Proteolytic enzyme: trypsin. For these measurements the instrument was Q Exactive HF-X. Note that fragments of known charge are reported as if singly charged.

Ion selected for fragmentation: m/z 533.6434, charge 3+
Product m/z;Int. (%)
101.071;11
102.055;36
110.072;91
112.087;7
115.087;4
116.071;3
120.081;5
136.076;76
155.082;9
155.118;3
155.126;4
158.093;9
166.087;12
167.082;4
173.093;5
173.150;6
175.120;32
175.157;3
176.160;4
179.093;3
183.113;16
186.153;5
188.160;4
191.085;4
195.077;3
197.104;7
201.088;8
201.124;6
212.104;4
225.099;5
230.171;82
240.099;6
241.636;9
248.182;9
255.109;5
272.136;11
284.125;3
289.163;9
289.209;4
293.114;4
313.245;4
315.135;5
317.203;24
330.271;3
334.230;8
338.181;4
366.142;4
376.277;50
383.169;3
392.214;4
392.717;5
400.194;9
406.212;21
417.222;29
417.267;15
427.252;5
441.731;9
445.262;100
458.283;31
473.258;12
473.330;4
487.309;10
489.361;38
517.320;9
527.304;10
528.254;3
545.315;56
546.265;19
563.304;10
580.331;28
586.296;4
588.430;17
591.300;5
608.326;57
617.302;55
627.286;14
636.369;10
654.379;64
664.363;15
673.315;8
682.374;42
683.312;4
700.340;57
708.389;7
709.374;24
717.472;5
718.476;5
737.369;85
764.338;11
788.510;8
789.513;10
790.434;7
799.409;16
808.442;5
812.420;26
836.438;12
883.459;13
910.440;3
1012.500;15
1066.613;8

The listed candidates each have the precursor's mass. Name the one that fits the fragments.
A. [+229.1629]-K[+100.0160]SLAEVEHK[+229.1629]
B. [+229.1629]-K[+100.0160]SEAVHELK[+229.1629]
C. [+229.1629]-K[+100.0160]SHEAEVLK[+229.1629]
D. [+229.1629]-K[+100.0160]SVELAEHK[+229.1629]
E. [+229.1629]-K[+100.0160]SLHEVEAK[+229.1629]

C fits best.

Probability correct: 90%
Fragment annotation: 102.055 is imm. E | 110.072 is imm. H | 230.171 is intact tag | 376.277 is y1+ | 406.212 is b4++ | 441.731 is b5++ | 458.283 is b1+ | 489.361 is y2+ | 517.320 is a2+ | 527.304 is b2-H2O+ | 545.315 is b2+ | 588.430 is y3+ | 654.379 is a3+ | 664.363 is b3-H2O+ | 682.374 is b3+ | 717.472 is y4+ | 788.510 is y5+